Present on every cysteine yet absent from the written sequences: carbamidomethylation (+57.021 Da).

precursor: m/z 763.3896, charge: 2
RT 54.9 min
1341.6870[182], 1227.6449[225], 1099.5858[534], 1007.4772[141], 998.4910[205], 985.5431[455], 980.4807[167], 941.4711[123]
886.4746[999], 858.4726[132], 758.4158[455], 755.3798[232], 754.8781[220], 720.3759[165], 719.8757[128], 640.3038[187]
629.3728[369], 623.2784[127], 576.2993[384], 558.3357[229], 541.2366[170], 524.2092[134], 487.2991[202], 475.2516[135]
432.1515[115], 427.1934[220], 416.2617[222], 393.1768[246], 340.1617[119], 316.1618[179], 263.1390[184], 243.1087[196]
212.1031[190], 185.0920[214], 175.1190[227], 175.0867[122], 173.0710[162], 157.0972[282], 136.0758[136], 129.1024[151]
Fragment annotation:
* 157.0972 = a_2
* 175.1190 = y_1
* 185.0920 = b_2
* 212.1031 = int(PN)
* 243.1087 = int(NQ)
* 340.1617 = int(PNQ)
* 416.2617 = y_4
* 427.1934 = b_4
* 487.2991 = y_5
* 524.2092 = b_5-NH3
* 541.2366 = b_5
* 558.3357 = y_6
* 623.2784 = b_6-NH3
* 629.3728 = y_7
* 640.3038 = b_6
* 719.8757 = y_14(2+)
* 720.3759 = y_14(2+) iso1
* 754.8781 = precursor-NH3(2+)
* 755.3798 = precursor-NH3(2+) iso1
* 758.4158 = y_8
* 886.4746 = y_9
* 985.5431 = y_10
* 1099.5858 = y_11
* 1227.6449 = y_12
* 1341.6870 = y_13
Sequence: SPNQNVQQ[Deamidated]AAAGALR [98%]
PTMs: deamidation on Q8
Calculated monoisotopic mass: 1524.7645 Da
Mass error: +0.1 ppm
Backbone bonds with an ion: 12 of 14
Source protein: Plakophilin-1 (PKP1, Q13835)

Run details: In terms of species, the sample is from Homo sapiens. Conditions of this sample: material: saliva; clinical group: healthy; fraction: 8. Cleaved with trypsin. How were the ions fragmented? By HCD.